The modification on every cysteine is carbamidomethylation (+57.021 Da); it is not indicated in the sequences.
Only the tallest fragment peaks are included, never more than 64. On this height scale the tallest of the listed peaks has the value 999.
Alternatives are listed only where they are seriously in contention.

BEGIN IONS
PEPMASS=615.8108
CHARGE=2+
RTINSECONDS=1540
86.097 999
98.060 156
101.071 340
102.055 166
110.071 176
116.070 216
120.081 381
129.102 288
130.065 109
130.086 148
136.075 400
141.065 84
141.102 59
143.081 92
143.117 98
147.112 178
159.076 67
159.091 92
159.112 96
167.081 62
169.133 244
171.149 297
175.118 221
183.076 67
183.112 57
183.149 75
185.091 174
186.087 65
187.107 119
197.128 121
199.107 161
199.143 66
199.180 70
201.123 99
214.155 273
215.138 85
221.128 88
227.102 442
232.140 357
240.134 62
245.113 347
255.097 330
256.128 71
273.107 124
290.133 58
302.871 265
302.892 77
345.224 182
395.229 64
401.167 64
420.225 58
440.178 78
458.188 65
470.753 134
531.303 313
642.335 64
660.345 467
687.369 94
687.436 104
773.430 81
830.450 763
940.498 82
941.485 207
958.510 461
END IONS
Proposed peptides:
1. [Acetyl]-TEQGLEWIGR (favoured, 75%)
Fragment annotation:
- y1+, 175.118
- y2+, 232.140
- y3+, 345.224
- y4+, 531.303
- y5+, 660.345
- y6+, 773.430
- y7+, 830.450
- y8+, 958.510
- b2+, 273.107
- b3+, 401.167
- b4+, 458.188
- y5-H2O+, 642.335
- y8-H2O+, 940.498
- y8-NH3+, 941.485
- y8-H2O++, 470.753
- b2-H2O+, 255.097
- b4-H2O+, 440.178
- a1+, 116.070
- a2+, 245.113
- int(QG), 186.087
- imm L/I, 86.097
- imm Q, 101.071
- imm E, 102.055
- imm W, 159.091

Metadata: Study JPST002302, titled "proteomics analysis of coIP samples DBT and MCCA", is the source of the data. Sample from Mus musculus. Sample details: genotype: wild type; treatment: IgG control pull-down. The sample was digested using trypsin. Instrument used: Q Exactive. Fragmentation used: HCD.